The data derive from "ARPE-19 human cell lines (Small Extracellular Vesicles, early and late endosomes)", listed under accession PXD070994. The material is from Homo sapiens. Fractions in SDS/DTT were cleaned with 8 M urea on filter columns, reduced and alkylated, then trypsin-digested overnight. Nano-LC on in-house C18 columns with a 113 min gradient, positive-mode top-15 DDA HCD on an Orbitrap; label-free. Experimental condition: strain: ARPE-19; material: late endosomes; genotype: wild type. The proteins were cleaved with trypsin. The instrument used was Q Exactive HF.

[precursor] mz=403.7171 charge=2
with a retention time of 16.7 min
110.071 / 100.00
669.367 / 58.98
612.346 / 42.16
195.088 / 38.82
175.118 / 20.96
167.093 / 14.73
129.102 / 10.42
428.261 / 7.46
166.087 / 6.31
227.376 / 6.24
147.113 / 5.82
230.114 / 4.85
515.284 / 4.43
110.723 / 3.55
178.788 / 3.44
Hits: {"HGPSPGVR": "almost certain, 99%"}
Calculated monoisotopic mass: 805.4195 Da; Bond coverage: 4 of 7; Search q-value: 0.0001; From protein: Calsyntenin-2 (CLSTN2, Q9H4D0); Taxon: Homo sapiens
Peak identities:
| m/z | ion |
|---|---|
| 110.07 | imm(H) |
| 167.09 | a(2) |
| 175.12 | y(1) |
| 195.09 | b(2) |
| 428.26 | y(4) |
| 612.35 | y(6) |
| 669.37 | y(7) |